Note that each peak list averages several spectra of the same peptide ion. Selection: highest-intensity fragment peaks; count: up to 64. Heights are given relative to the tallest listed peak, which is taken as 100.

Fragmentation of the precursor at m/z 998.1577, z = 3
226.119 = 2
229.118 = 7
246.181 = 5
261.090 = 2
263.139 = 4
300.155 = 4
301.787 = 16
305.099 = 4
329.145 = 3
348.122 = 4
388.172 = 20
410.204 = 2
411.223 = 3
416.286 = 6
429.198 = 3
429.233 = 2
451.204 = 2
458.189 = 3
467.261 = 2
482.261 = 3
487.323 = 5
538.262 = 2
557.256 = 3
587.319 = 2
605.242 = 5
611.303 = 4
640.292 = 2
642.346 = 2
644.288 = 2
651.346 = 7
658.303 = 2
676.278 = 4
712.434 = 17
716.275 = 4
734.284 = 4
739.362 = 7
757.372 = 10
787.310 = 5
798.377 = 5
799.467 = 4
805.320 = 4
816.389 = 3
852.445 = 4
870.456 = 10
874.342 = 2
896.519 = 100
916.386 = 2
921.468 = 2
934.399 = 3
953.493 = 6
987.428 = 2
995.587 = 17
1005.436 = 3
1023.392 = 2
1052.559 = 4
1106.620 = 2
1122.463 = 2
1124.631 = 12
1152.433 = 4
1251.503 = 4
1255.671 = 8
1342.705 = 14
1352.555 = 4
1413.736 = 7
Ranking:
#1 VEAEQSLIT[Phospho]VEGDKASMEVPSPQAGIVK | 0.98
Chemical formula: C125H211N32O48PS
Explained intensity: 67%
Order taken from the database: V1-E2, T9-K14, P22-Q23, G25-I26, V27-K28
Fragment assignments: {"246.181": "y2", "416.286": "y4", "487.323": "y5", "712.434": "y7", "799.467": "y8", "896.519": "y9", "995.587": "y10", "1124.631": "y11", "1255.671": "y12", "1342.705": "y13", "1413.736": "y14", "229.118": "b2", "300.155": "b3", "429.198": "b4", "557.256": "b5", "644.288": "b6", "757.372": "b7", "870.456": "b8", "1106.620": "y11-H2O", "739.362": "b7-H2O", "852.445": "b8-H2O", "953.493": "b9-H3PO4", "1052.559": "b10-H3PO4", "226.119": "int. PQ", "261.090": "int. ME", "329.145": "int. AEQ", "348.122": "int. SME", "410.204": "int. PSPQ", "458.189": "int. EAEQ", "467.261": "int. PQAGI", "538.262": "int. PSPQAG"}

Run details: This one is from Escherichia coli. The experiment used HCD for fragmentation.